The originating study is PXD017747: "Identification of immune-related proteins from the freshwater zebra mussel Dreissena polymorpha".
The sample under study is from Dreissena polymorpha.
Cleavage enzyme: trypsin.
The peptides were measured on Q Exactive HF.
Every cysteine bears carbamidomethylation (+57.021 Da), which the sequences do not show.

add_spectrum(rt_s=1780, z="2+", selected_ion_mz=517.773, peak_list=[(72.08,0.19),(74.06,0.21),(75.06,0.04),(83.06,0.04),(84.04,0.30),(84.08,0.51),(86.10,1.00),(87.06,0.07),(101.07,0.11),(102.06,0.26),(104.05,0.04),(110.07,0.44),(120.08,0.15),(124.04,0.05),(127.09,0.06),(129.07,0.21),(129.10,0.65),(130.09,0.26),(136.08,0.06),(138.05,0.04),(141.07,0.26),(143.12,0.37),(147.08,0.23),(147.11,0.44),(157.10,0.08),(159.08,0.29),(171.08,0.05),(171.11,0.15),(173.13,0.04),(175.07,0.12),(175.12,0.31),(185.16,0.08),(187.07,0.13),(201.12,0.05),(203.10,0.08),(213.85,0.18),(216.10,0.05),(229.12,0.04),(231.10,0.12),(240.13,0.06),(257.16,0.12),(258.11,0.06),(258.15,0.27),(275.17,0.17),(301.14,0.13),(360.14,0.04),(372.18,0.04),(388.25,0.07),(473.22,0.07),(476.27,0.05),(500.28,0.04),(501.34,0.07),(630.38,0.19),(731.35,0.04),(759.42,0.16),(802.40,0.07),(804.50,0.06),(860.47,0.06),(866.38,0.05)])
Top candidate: SSTEELIQK (firm)
Mods: none; Chemical formula: C43H75N11O18; Theoretical neutral mass: 1033.5292 Da; Share of listed intensity explained: 57%; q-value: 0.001; From protein: Peptidase M3A/M3B catalytic domain-containing protein (DPMN_137529, A0A9D4G236); Protein's organism: Dreissena polymorpha; Precursor neutral mass: 1033.531 Da; Order not shown by the fragments: none
What each peak is: 86.10 [immonium L/I]; 129.10 [y1-H2O]; 84.08 [immonium K-NH3]; 147.11 [y1]; 84.04 [immonium E-H2O]; 258.15 [y2-NH3]; 102.06 [immonium E]; 130.09 [y1-NH3]; 147.08 [a2]; 74.06 [immonium T]; 630.38 [y5]; 275.17 [y2]; 759.42 [y6]; 257.16 [y2-H2O]; 175.07 [b2]; 101.07 [immonium Q]; 388.25 [y3]; 501.34 [y4]; 473.22 [TEEL internal]; 860.47 [y7]; 258.11 [b3-H2O]; 372.18 [EEL internal]; 360.14 [TEE internal]